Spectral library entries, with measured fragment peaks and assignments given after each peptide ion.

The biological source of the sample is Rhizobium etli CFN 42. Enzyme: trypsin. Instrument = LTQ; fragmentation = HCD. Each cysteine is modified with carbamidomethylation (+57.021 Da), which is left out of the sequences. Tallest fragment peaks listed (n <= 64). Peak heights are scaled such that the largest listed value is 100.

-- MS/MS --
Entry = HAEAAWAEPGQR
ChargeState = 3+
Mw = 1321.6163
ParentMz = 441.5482
   peak_mz  intensity        ion
   745.402          8
   739.330          3
   737.340         12         b7
   735.417          8
   709.348          3         a7
   678.396          7
   666.302         19         b6
   657.334         16         y6
   638.309          7         a6
   622.323          2
   611.284          3
   608.281          9
   586.297         13         y5
   584.355          6
   568.285          5     y5-H2O
   549.243          5
   515.332         23
   487.301         11
   480.223         35         b5
   457.254        100         y4
   452.227          6         a5
   433.218          2
   430.280          3
   416.264         20
   409.731         13
   409.185         13         b4
   368.129          8
   360.201         17         y3
   359.241          4
   345.226          4
   343.176          4     y3-NH3
   342.167          3
   338.148          5         b3
   333.655          3      b6 2+
   326.147          2
   320.137          3     b3-H2O
   304.130          4
   292.681          7
   289.160          3
   283.142          4 PGQ internal
   276.135          4
   267.110          3
   246.157          6
   229.131         27      y4 2+
   226.120          2
   209.104         13         b2
   209.093          4
   205.065          8
   201.088          8 AE internal
   187.088          9
   181.109          3         a2
   181.098          2
   178.268          5
   178.259          5
   177.070          3
   175.120         17         y1
   173.093          3 AE-CO internal
   159.093         27 immonium W
   158.093          3     y1-NH3
   155.082          3 PG internal
   136.077          9
   130.066         16
   129.111          8
   110.072         10 immonium H
Probability correct: 99%

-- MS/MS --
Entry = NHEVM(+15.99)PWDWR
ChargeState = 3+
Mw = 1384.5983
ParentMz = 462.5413
   peak_mz  intensity        ion
   853.381         10
   811.482         22
   789.381          9
   759.361         59         y5
   754.461         12
   724.336         33
   707.320          8
   706.326         14
   702.326         19
   689.302         11
   688.316         13
   662.306         17         y4
   657.408         19
   627.258         21         b5
   613.305         41
   599.329         14
   596.278         57
   578.267         46
   568.283         29
   560.256         35
   550.272         12
   544.323        100
   480.222         74         b4
   476.228         30         y3
   473.285         43
   465.183         12
   449.209         59
   431.198         57
   413.187         15
   408.198         11
   405.179         10
   402.248         16
   381.154         33         b3
   380.185         10      y5 2+
   377.734         60
   372.160         10
   361.200         92         y2
   353.256         10
   348.160         17
   330.150         11
   318.114         10
   289.162         16
   284.645         33
   276.136         16
   268.167         12
   261.128         50
   258.110         26
   256.146         11
   252.111         20         b2
   241.083         84
   240.099          9
   211.145         15
   201.088         10
   183.150         39
   180.103         36
   178.266         16
   175.120         42         y1
   155.082         10
   143.119         12
   136.076         32
   129.111         26
   129.067         22
   120.081         73
   110.072         12 immonium H
Probability correct: 99%

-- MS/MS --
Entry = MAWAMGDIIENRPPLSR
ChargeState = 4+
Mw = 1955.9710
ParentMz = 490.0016
   peak_mz  intensity        ion
   968.534         35         y8
   864.423          5
   847.396          7
   814.454          8
   758.395         13
   757.461          8
   743.418         11
   736.365         73
   733.421         12
   687.360          7
   683.878          8     y12 2+
   672.380          6
   646.390          8
   644.374         10
   635.317         14
   634.287          6
   597.853          9     y10 2+
   574.278          7
   569.343          6         y5
   544.323          9
   541.311         44      y9 2+
   534.270          8
   484.771         69      y8 2+
   480.255          5
   460.204          6         b4
   459.250          5
   455.268          6     y4-NH3
   446.290          6
   423.711          7
   420.248         15      y7 2+
   418.295         15
   416.263         12
   387.201         18
   385.257          5
   374.212         45
   361.237         37
   333.234         33
   316.207         40
   303.176         30
   300.157          5
   285.164          8
   276.135         19
   273.164          8
   258.109         10
   245.170         75
   242.151         21
   229.119          6
   225.125         10
   211.145          7
   205.138         16
   203.086         10         b2
   201.124          9
   193.098          8
   188.112          8
   183.150          7
   178.268         12
   178.259         10
   175.120         21         y1
   175.091         14         a2
   159.093          8 immonium W
   136.077          7
   131.119         11
   129.111        100
   120.081         16
Probability correct: 99%